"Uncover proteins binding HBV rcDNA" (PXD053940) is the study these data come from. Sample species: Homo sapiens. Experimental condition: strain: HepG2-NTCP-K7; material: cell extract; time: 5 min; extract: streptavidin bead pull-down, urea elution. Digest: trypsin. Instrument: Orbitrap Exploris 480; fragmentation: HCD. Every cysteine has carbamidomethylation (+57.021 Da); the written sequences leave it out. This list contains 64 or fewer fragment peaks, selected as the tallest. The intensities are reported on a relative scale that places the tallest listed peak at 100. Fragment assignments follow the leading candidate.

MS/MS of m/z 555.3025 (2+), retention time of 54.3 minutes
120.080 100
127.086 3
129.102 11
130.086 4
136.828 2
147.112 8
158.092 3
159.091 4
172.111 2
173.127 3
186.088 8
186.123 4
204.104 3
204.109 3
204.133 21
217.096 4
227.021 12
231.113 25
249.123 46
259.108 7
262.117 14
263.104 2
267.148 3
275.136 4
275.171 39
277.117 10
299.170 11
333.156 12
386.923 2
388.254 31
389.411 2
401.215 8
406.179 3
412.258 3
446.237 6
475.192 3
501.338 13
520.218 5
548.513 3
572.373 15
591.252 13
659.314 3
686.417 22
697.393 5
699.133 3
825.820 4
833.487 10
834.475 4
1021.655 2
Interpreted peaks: 147.112: y1+ +K; 204.133: y2+ +G; 275.171: y3+ +A; 388.254: y4+ +I; 501.338: y5+ +I; 572.373: y6+ +A; 686.417: y7+ +N; 833.487: y8+ +F; 277.117: b2+ +EF; 129.102: y1-H2O+; 130.086: y1-NH3+; 186.123: y2-H2O+; 259.108: b2-H2O+; 406.179: b3-H2O+; 520.218: b4-H2O+; 591.252: b5-H2O+; 249.123: a2+; 158.092: internal NA-CO; 186.088: internal NA; 262.117: internal FN; 299.170: internal NAI; 333.156: internal FNA; 446.237: internal FNAI; 120.080: imm F
Candidate: EFFNAIIAGK
Certainty: almost certain, 99%
Not ruled out: none found
Modifications: none; Formula: C53H80N12O14; Precursor mass error: -1.1 ppm; Intensity explained: 79%; Bonds covered: 8 of 9; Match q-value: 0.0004; Protein match: Prospero homeobox protein 1 (PROX1, Q92786); Species: Homo sapiens; Neutral mass: 1108.590 Da